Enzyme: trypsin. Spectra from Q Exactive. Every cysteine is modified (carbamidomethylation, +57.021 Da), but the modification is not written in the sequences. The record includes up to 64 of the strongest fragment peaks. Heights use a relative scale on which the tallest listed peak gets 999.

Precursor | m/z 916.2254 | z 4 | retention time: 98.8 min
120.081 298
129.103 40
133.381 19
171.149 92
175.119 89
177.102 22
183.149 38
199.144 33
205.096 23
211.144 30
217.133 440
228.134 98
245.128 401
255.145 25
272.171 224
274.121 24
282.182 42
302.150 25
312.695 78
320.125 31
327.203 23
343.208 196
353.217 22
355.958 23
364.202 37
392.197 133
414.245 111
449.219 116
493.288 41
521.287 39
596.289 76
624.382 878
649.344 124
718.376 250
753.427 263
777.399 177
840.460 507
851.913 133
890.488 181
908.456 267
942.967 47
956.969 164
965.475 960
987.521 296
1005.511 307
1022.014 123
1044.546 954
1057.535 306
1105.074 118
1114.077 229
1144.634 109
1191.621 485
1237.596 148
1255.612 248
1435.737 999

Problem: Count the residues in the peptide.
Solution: The peptide has 33 residues.

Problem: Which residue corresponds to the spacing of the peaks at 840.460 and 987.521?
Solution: The spacing comes out at 147.061. That corresponds to phenylalanine (F), residue mass 147.068.

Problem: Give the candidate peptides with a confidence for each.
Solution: VVQGHQQLDSYKN(+0.98)GFLNLALPFFGFSEPLAAPR
How sure: fairly high

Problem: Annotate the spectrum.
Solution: y1+ at 175.119, y2+ at 272.171, y3+ at 343.208, y4+ at 414.245, y6+ at 624.382, y6++ at 312.695, y7+ at 753.427, y8+ at 840.460, y9+ at 987.521, y10+ at 1044.546, y11+ at 1191.621, y13+ at 1435.737, y13++ at 718.376, b2+ at 199.144, b3+ at 327.203, b5+ at 521.287, b6+ at 649.344, b7+ at 777.399, b8+ at 890.488, b9+ at 1005.511, b11+ at 1255.612, b15++ at 851.913, b16++ at 908.456, b17++ at 965.475, b18++ at 1022.014, b19++ at 1057.535, b20++ at 1114.077, y2-NH3+ at 255.145, b11-H2O+ at 1237.596, b17-NH3++ at 956.969, b20-H2O++ at 1105.074, a2+ at 171.149, a5+ at 493.288, int GF-CO at 177.102, int LP-CO at 183.149, int GF at 205.096, int LP at 211.144, int PF-CO at 217.133, int VQ at 228.134, int PF at 245.128, int ALP at 282.182, int N(+0.98)GF at 320.125, int PLAA at 353.217, int PFF at 392.197, int PFFG at 449.219, int PFFGF at 596.289, imm. F at 120.081

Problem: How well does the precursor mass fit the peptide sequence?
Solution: Compared with the calculated m/z (916.2255), the error amounts to -0.1 ppm.

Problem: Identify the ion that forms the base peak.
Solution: Identity of m/z 1435.737: y13+ - the last 13 residues (PFFGFSEPLAAPR), charge 1+.

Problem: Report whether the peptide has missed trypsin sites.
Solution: The enzyme failed to cut after K12, giving a count of 1.